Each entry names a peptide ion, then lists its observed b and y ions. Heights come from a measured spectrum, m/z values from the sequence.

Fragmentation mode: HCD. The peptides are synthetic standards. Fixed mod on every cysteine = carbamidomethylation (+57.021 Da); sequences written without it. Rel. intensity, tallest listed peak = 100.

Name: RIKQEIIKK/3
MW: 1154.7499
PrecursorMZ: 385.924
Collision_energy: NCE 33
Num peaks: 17
147.113 72 y1
199.647 4 b3^2
263.677 25 b4^2
270.192 79 b2
275.208 55 y2
328.198 28 b5^2
384.740 23 b6^2
388.292 33 y3
398.287 100 b3
501.376 25 y4
505.329 5 b8^2
526.346 22 b4
630.419 18 y5
655.389 65 b5
758.477 4 y6
768.473 37 b6
881.557 23 b7

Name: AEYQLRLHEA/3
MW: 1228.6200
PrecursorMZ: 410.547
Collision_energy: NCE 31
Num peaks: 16
201.087 100 b2
219.098 7 y2
356.156 17 y3
369.716 8 y6^2
433.746 19 y7^2
469.241 5 y4
506.272 11 b8^2
515.277 74 y8^2
570.793 23 b9^2
579.799 19 y9^2
625.342 23 y5
738.426 68 y6
761.394 3 b6
866.484 47 y7
874.478 3 b7
1029.548 3 y8

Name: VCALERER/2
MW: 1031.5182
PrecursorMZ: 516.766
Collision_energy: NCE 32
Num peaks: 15
175.119 100 y1
260.106 67 b2
304.162 17 y2
331.143 33 b3
387.217 25 y6^2
444.228 5 b4
460.263 27 y3
467.232 81 y7^2
573.270 12 b5
589.305 6 y4
702.389 11 y5
729.371 12 b6
773.426 37 y6
858.414 34 b7
933.457 8 y7

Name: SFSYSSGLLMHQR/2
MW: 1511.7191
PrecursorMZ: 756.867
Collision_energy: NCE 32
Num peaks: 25
175.119 12 y1
235.108 50 b2
303.178 20 y2
322.140 36 b3
399.226 1 y6^2
427.737 3 y7^2
440.236 34 y3
471.253 7 y8^2
485.203 2 b4
514.769 15 y9^2
571.277 41 y4
596.301 15 y10^2
639.817 28 y11^2
684.361 44 y5
713.351 5 y12^2
716.289 1 b7
797.445 13 y6
829.373 2 b8
854.466 49 y7
941.499 65 y8
1028.531 100 y9
1191.594 30 y10
1210.556 2 b11
1278.626 45 y11
1338.615 1 b12

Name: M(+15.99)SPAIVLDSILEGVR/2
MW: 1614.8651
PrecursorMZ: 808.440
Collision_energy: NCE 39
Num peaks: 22
175.119 42 y1
235.075 65 b2
274.187 4 y2
331.209 71 y3
332.127 21 b3
387.229 1 y7^2
403.165 55 b4
460.251 15 y4
516.249 12 b5
573.336 17 y5
615.317 4 b6
686.420 9 y6
691.406 1 y13^2
728.401 1 b7
773.452 86 y7
888.479 51 y8
1001.563 86 y9
1100.631 100 y10
1213.715 36 y11
1284.752 19 y12
1381.805 33 y13
1468.837 3 y14

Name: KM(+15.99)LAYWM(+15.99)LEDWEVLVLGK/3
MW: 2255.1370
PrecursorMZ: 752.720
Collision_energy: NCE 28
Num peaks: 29
147.113 29 y1
204.134 89 y2
276.138 4 b2
317.218 93 y3
405.204 30 b6^2
416.287 62 y4
460.259 27 b4
472.284 4 y8^2
478.722 93 b7^2
529.371 46 y5
535.264 8 b8^2
599.785 13 b9^2
623.322 63 b5
628.439 55 y6
657.299 8 b10^2
724.379 30 y12^2
750.339 13 b11^2
757.482 71 y7
809.401 86 b6
814.860 20 b12^2
864.394 8 b13^2
943.561 58 y8
956.437 69 b7
1058.588 100 y9
1069.521 19 b8
1187.631 62 y10
1198.563 18 b9
1300.715 47 y11
1313.590 20 b10

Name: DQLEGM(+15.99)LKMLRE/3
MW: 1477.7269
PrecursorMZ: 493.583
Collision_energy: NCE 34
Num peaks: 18
148.060 29 y1
244.093 100 b2
274.647 1 y4^2
304.162 9 y2
338.694 5 y5^2
357.177 6 b3
395.236 8 y6^2
417.246 16 y3
468.754 11 y7^2
497.265 98 y8^2
548.286 46 y4
561.786 100 y9^2
618.328 96 y10^2
676.381 27 y5
789.465 14 y6
936.501 1 y7
993.522 6 y8
1122.565 1 y9

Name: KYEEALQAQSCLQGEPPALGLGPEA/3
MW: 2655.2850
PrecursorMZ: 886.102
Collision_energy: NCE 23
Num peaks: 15
316.150 82 y3
373.172 75 y4
486.256 11 y5
543.277 28 y6
734.372 32 b6
775.369 24 b13^2
862.430 32 b7
921.504 100 y10
933.468 13 b8
1000.973 16 b18^2
1057.515 17 b19^2
1061.526 15 b9
1086.026 23 b20^2
1142.568 18 b21^2
1171.078 32 b22^2

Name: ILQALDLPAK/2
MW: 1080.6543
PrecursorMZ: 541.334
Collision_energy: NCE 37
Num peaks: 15
147.113 17 y1
218.150 10 y2
227.175 15 b2
315.203 100 y3
328.703 1 y6^2
355.234 7 b3
364.221 1 y7^2
426.271 3 b4
428.287 28 y4
543.314 15 y5
654.382 2 b6
656.398 12 y6
727.435 23 y7
855.493 10 y8
968.578 4 y9

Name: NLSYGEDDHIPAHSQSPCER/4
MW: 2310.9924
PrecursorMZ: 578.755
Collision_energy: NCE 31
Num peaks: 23
175.119 32 y1
228.134 59 b2
281.126 13 y4^2
315.166 13 b3
500.717 41 y8^2
511.900 10 y13^3
550.243 13 y14^3
561.245 58 y4
584.762 100 y10^2
612.264 88 y16^3
641.304 25 y11^2
648.277 49 y5
664.294 14 b6
666.618 44 y17^3
695.629 62 y18^3
709.833 12 y12^2
767.347 15 y13^2
776.336 34 y6
863.368 80 y7
889.382 12 y15^2
917.892 63 y16^2
1000.427 11 y8
1168.516 84 y10

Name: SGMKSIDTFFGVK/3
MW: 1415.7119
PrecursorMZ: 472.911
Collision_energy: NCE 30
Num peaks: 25
145.061 19 b2
147.113 40 y1
225.639 2 y4^2
246.181 11 y2
276.101 2 b3
299.173 3 y5^2
303.203 43 y3
349.697 2 y6^2
360.173 5 b7^2
404.196 12 b4
410.697 5 b8^2
450.271 100 y4
491.228 24 b5
571.316 7 y10^2
597.340 48 y5
604.312 13 b6
636.836 2 y11^2
665.347 8 y12^2
698.387 37 y6
719.339 27 b7
813.414 29 y7
820.387 17 b8
926.498 5 y8
967.455 2 b9
1013.530 19 y9

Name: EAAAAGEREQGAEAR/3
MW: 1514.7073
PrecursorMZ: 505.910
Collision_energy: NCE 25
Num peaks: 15
201.087 9 b2
246.156 2 y2
272.124 5 b3
343.161 2 b4
375.199 1 y3
414.198 2 b5
458.733 6 y8^2
503.257 6 y5
523.255 7 y9^2
551.765 100 y10^2
587.284 96 y11^2
622.803 36 y12^2
631.316 3 y6
658.321 35 y13^2
693.840 3 y14^2

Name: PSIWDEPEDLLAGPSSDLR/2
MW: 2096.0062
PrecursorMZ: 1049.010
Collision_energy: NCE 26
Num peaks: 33
175.119 6 y1
185.092 8 b2
288.203 28 y2
298.176 22 b3
403.230 4 y3
484.255 18 b4
490.262 4 y4
577.294 1 y5
599.282 44 b5
674.347 26 y6
685.352 3 y13^2
728.325 55 b6
731.368 85 y7
802.405 60 y8
825.378 2 b7
900.426 12 y16^2
915.489 30 y9
954.420 5 b8
956.968 7 y17^2
1000.484 1 y18^2
1028.573 24 y10
1069.447 16 b9
1143.600 8 y11
1182.531 13 b10
1272.643 4 y12
1295.615 16 b11
1366.652 22 b12
1369.696 100 y13
1423.674 6 b13
1498.738 24 y14
1613.765 14 y15
1799.845 7 y16
1809.818 1 b17